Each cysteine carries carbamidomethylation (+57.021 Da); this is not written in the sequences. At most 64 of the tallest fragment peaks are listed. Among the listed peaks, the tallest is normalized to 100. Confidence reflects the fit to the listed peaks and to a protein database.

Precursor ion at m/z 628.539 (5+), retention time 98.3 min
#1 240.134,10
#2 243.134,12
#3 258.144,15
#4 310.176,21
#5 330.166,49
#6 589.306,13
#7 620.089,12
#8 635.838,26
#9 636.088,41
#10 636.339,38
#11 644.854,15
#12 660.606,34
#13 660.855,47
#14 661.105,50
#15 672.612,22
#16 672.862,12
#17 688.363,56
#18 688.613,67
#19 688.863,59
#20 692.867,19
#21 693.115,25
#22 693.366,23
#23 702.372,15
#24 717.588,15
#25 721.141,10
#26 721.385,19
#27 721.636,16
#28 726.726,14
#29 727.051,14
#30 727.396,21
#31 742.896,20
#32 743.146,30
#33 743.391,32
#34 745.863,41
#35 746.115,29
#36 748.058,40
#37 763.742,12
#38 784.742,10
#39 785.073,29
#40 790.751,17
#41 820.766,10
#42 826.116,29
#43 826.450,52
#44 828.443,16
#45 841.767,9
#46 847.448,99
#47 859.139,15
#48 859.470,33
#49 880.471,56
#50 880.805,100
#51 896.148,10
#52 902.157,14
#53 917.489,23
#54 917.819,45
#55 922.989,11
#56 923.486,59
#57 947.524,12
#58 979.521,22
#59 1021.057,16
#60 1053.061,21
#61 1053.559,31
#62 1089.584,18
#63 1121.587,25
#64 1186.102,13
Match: AVSLEVGLQHFLSFLSSM[+15.9949]RRPILACYK
Match confidence: very likely
Mods: oxidation on M18
Calculated mass: 3137.6518 Da
Cleavages seen: 11 of 26
Protein: Protein PML (PML, P29590)
Measured neutral mass: 3137.659 Da
Order not shown by the fragments: A1-S3, S13-C25, Y26-K27
Annotated peaks:
m/z 880.805: y22(3+) isotope
m/z 847.448: y21(3+)
m/z 923.486: y23(3+)
m/z 880.471: y22(3+)
m/z 330.166: internal SLE
m/z 748.058: y18(3+)
m/z 1053.559: y17(2+) isotope
m/z 1121.587: y18(2+)
m/z 979.521: y16(2+)
m/z 1053.061: y17(2+)
m/z 310.176: y2
m/z 1089.584: y18-CH4SO(2+)
m/z 790.751: y19(3+)
m/z 1021.057: y17-CH4SO(2+)
m/z 828.443: y20(3+)
m/z 258.144: b3
m/z 702.372: y17(3+)
m/z 947.524: y16-CH4SO(2+)
m/z 922.989: y15(2+)
m/z 240.134: b3-H2O

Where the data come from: The sample analysed here came from Homo sapiens. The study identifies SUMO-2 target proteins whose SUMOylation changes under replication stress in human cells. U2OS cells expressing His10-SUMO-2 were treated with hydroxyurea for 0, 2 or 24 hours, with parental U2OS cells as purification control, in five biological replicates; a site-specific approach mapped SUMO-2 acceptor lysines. Sample conditions: strain: U2OS; treatment: hydroxyurea; time: 24 h; extract: His10-SUMO-2 conjugate purification (denaturing). Digestion enzyme: trypsin. Fragmented using HCD.